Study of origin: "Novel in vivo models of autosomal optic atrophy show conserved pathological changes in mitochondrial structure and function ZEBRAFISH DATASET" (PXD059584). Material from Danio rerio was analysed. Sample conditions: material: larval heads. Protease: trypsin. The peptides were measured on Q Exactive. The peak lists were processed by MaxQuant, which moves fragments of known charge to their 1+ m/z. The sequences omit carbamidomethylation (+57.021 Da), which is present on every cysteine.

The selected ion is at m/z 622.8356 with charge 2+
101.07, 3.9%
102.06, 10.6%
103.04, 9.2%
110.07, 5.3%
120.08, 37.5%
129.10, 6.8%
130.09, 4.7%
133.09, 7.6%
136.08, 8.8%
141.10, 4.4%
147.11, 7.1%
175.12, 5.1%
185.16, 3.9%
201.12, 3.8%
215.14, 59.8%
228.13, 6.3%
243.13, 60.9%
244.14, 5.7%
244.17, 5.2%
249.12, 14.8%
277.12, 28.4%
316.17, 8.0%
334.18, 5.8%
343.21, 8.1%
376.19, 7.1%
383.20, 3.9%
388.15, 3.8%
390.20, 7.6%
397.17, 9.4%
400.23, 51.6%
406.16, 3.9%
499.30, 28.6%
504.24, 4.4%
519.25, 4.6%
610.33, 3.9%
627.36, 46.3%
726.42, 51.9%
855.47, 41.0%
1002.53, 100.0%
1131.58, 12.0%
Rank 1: LEFEVQVGPRA, near certain
Backbone bonds with an ion: 8 of 10
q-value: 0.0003
Order not fixed by the main ion series: P9-A11
Assignments: y3+ (343.21), y4+ (400.23), y5+ (499.30), y6+ (627.36), y7+ (726.42), y8+ (855.47), y9+ (1002.53), y10+ (1131.58), b2+ (243.13), b3+ (390.20), b4+ (519.25), y4-NH3+ (383.20), y6-NH3+ (610.33), a2+ (215.14), internal VQ (228.13), internal EF-CO (249.12), internal EF (277.12), internal FEV (376.19), internal EFE-H2O (388.15), internal EFE (406.16), internal FEVQ (504.24), imm. Q (101.07), imm. E (102.06), imm. F (120.08)